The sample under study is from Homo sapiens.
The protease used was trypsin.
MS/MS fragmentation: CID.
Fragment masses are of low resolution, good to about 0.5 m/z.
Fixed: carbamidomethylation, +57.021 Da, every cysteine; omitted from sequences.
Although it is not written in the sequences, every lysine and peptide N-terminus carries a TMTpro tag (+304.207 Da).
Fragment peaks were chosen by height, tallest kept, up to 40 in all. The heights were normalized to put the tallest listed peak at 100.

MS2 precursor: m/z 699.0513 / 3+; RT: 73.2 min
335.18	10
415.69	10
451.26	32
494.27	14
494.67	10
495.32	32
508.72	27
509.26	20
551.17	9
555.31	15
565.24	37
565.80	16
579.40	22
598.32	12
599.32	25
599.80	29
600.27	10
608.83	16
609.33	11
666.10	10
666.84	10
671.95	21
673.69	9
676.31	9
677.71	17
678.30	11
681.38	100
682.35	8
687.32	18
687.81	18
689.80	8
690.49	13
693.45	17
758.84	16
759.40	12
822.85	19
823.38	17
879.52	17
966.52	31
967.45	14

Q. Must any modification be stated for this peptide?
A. Yes: oxidation on M4.

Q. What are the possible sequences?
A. LHQM[Oxidation]WLSWNQK - 99%

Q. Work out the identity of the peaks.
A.
415.69,b4^2
451.26,y1
508.72,b5^2
555.31,b2
565.24,b6^2
579.40,y2
599.80,b7-H2O^2
608.83,b7^2
693.45,y3
758.84,b9^2
822.85,b10^2
879.52,y4
966.52,y5
967.45,y5 M+1

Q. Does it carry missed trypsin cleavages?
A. There are none.

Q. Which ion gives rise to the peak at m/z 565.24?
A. m/z 565.24 represents b6^2, namely the first 6 residues (LHQMWL), charge 2+.